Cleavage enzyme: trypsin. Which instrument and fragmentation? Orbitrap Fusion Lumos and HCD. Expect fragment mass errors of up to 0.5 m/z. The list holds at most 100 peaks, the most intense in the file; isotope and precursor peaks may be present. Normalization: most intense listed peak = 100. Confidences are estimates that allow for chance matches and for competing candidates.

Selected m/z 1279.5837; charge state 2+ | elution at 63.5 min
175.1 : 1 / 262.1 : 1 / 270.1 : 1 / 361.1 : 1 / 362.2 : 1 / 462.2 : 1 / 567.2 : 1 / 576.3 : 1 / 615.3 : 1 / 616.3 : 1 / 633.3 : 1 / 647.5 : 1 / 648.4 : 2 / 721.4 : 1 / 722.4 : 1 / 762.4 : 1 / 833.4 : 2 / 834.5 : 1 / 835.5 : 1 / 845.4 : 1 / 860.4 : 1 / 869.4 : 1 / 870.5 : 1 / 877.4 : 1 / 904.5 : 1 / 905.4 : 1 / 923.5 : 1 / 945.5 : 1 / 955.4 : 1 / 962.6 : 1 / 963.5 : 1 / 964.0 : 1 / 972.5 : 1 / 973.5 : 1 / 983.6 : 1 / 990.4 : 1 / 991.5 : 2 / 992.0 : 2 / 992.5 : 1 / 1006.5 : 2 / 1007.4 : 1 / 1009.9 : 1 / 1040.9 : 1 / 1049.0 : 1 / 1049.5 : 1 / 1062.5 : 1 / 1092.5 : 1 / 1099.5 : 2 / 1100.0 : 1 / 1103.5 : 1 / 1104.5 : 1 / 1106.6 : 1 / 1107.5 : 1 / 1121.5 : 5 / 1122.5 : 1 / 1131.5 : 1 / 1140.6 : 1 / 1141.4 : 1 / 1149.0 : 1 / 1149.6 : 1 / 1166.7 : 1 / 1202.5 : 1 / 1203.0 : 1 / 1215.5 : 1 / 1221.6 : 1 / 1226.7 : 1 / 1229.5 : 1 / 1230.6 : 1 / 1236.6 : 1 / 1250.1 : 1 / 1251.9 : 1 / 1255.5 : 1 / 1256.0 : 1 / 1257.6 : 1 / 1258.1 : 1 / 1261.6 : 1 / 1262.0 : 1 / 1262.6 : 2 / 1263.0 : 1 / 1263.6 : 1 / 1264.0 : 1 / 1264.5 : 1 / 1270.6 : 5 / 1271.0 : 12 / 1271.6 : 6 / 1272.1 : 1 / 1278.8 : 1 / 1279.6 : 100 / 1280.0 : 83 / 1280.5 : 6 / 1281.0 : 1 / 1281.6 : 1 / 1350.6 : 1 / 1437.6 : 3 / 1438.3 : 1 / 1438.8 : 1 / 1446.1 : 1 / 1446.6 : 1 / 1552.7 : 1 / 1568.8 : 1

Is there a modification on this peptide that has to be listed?
Yes; carbamidomethylation on C2.

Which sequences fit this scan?
TC[Carbamidomethyl]VTNGPFIMSSNSASAANGNDSKK 0.99

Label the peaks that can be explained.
{"362.2": "y3+", "648.4": "y6+", "762.4": "y7+", "833.4": "y8+", "904.5": "y9+", "991.5": "y10+", "1062.5": "y11+", "1149.6": "y12+", "1263.6": "y13+", "1350.6": "y14+", "1437.6": "y15+", "1568.8": "y16+", "963.5": "y19++", "992.0": "y20++", "1049.0": "y21++", "1099.5": "y22++", "1149.0": "y23++", "262.1": "b2+", "361.1": "b3+", "462.2": "b4+", "576.3": "b5+", "633.3": "b6+", "877.4": "b8+", "990.4": "b9+", "1121.5": "b10+", "615.3": "b6-H2O+", "616.3": "b6-NH3+", "860.4": "b8-NH3+", "972.5": "b9-H2O+", "1103.5": "b10-H2O+", "1104.5": "b10-NH3+", "1270.6": "prec-H2O++", "1271.6": "prec-NH3++", "834.5": "y8+ isotope", "905.4": "y9+ isotope", "1122.5": "b10+ isotope"}

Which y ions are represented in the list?
y3, y6, y7, y8, y9, y10, y11, y12, y13, y14, y15, y16, y19, y20, y21, y22 and y23.

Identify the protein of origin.
Polypyrimidine tract-binding protein 1 (PTBP1, P26599), residues 22 to 46.